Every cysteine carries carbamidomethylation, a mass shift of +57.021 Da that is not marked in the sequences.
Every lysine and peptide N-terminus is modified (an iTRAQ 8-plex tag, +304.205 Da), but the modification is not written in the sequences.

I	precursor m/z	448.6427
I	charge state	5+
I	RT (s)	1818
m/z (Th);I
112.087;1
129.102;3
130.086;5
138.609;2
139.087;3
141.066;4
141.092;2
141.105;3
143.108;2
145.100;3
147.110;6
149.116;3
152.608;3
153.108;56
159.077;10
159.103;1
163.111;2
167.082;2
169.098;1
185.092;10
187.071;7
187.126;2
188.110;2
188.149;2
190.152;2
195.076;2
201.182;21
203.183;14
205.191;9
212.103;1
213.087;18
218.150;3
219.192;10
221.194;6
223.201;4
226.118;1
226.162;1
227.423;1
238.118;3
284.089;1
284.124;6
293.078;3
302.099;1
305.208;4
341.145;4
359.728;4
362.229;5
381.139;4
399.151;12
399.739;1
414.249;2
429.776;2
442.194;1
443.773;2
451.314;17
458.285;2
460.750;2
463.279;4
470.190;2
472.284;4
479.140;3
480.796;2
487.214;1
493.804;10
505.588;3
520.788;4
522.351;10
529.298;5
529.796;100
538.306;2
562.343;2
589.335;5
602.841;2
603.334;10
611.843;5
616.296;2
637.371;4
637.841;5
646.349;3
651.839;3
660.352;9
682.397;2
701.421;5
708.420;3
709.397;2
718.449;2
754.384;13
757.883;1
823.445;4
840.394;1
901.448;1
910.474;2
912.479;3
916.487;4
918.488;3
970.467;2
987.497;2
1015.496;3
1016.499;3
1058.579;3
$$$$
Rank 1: GTVRPAGDFNPDADAK
Conf.: firm, 99%
Not ruled out: nothing close
Formula: C83[13C]14H155N27[15N]2O31
Theoretical neutral mass: 2238.1854 Da
Observed mass: 2238.177 Da
Residues whose order the peaks leave open: P5-A6
Marked peaks: 112.087 [imm R-NH3] | 226.118 [int PAG] | 226.162 [y1++] | 284.124 [int PDA] | 302.099 [int DAD] | 341.145 [int PAGD] | 359.728 [b4++] | 362.229 [b1] | 399.151 [int PDAD] | 399.739 [b5-NH3++] | 443.773 [b6++] | 451.314 [y1] | 460.750 [y6++] | 463.279 [b2] | 470.190 [int PDADA] | 472.284 [b7++] | 520.788 [b8-H2O++] | 522.351 [y2] | 529.796 [b8++] | 562.343 [b3] | 603.334 [b9++] | 637.371 [y3] | 651.839 [b10-NH3++] | 660.352 [b10++] | 701.421 [b4-NH3] | 708.420 [y4] | 718.449 [b4] | 757.883 [b12-NH3++] | 823.445 [y5] | 1058.579 [b8]

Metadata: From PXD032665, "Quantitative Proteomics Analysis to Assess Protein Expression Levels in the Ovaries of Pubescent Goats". organism=Capra hircus. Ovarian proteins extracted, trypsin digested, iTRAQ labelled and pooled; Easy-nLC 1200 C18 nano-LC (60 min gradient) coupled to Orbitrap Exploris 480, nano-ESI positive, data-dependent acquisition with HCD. Sample details: strain: Anhui white goat; material: ovary; itraq mix: prepubertal and pubertal ovaries. Protease: trypsin.